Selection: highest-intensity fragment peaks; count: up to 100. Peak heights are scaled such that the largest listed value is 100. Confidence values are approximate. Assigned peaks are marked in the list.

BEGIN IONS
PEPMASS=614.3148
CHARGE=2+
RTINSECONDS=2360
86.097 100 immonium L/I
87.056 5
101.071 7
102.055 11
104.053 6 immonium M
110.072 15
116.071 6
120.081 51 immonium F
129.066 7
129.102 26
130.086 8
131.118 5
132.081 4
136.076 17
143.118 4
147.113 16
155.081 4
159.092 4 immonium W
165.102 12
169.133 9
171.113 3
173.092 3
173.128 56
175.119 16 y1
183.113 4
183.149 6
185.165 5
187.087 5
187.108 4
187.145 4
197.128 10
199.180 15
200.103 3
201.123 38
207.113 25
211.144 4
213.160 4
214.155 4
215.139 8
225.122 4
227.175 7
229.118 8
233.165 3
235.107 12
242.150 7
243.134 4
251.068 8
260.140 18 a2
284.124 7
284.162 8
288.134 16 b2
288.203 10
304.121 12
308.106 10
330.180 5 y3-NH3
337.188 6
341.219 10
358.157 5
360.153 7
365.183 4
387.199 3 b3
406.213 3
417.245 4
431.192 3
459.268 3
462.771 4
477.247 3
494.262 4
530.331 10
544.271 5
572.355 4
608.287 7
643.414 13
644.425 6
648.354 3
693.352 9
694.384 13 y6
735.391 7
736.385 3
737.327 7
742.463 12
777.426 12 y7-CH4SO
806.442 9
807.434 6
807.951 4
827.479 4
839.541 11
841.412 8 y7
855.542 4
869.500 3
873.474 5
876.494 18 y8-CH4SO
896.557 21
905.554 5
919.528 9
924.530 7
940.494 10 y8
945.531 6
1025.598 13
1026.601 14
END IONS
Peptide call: TWVM[Oxidation]SFLTAR (prob. 90%)
Modifications: oxidation on M4 | Molecular formula: C56H86N14O15S | Calculated mass: 1226.6118 Da | Mass error: +2.7 ppm | Share of listed intensity explained: 28% | Bonds covered: 4 of 9 | From protein: Microsomal glutathione S-transferase 1 (PMEA_00024863, A0AAU9XM60) | Protein positions: 25-34 | Residues the ladder does not order: T1-W2, S5-A9
Likely also present: SLEGPVLLEIR, 2+, precursor 613.36. Ions: b2 201.123, y2 288.203, y3 417.245, y4 530.331, y5 643.414, y8 896.557, y9 1025.598

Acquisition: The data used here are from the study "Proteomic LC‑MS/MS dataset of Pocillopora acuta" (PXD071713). The biological material was derived from Pocillopora acuta. The sample: material: whole larvae (pool of 10); time: planula larva. Proteolysis was carried out with trypsin. The mass spectrometer used was Q Exactive HF, with HCD as the fragmentation method.